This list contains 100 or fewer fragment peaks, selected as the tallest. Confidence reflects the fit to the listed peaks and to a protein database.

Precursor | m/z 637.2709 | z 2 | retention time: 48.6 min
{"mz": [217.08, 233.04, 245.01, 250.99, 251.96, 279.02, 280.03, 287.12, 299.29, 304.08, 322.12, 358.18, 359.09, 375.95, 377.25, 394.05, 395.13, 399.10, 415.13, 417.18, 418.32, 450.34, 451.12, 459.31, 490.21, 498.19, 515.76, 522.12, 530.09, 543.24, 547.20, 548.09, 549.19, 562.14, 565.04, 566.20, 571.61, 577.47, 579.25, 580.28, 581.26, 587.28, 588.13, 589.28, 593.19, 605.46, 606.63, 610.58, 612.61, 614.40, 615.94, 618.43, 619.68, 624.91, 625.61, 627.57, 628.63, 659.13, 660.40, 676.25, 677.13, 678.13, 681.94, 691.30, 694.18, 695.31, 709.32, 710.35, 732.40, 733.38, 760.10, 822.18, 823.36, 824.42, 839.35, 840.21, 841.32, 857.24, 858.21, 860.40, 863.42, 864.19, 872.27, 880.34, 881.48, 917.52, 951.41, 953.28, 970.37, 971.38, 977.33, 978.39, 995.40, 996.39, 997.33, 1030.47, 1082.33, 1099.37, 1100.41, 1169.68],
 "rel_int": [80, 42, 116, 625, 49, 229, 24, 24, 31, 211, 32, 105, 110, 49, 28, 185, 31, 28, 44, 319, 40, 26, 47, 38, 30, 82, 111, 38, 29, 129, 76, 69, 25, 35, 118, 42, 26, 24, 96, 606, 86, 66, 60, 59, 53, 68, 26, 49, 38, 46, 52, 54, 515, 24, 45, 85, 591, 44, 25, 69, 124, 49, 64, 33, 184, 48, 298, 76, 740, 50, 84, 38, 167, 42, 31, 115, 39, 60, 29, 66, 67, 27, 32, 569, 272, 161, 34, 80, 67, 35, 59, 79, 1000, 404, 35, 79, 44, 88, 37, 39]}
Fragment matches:
- 304.08: y2
- 417.18: y3
- 580.28: y4
- 709.32: y5
- 823.36: y6
- 880.34: y7
- 995.40: y8
- 498.19: y8^2
- 279.02: b2
- 394.05: b3
- 451.12: b4
- 565.04: b5
- 694.18: b6
- 857.24: b7
- 970.37: b8
- 1099.37: b9
- 287.12: y2-17
- 691.30: y5-18
- 977.33: y8-18
- 978.39: y8-17
- 547.20: b5-18
- 676.25: b6-18
- 677.13: b6-17
- 840.21: b7-17
- 953.28: b8-17
- 1082.33: b9-17
- 250.99: a2
- 628.63: prec-18^2
- 395.13: b3 13C
- 418.32: y3 13C
- 566.20: b5 13C
- 581.26: y4 13C
- 678.13: b6-17 13C
- 695.31: b6 13C
- 710.35: y5 13C
- 824.42: y6 13C
- 841.32: b7-17 13C
- 858.21: b7 13C
- 881.48: y7 13C
- 971.38: b8 13C
- 996.39: y8 13C
- 1100.41: b9 13C
Call: DYDGNEYLER (confidence 0.99)
Modified residues: none
Bond coverage: 8 of 9
Source protein: M3 family oligoendopeptidase (HNR31_001020, A0A7V9Z563)
Species: Thermaerobacillus caldiproteolyticus

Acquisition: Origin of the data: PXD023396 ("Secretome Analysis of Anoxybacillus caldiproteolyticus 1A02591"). Sample source (organism): Thermaerobacillus caldiproteolyticus. The sample: strain: 1A02591; material: culture supernatant (secretome); medium: casein medium (0.3% casein, 0.2% yeast extract, artificial seawater, pH 7.5); time: 12 h growth at 55°C; extract: TCA/acetone precipitated proteins, trypsin digest; genome: JAEILW000000000. Digestion protease: trypsin. Fragmentation was carried out by CID, with LTQ Orbitrap Elite as the instrument. Expect fragment mass errors of up to 0.5 m/z.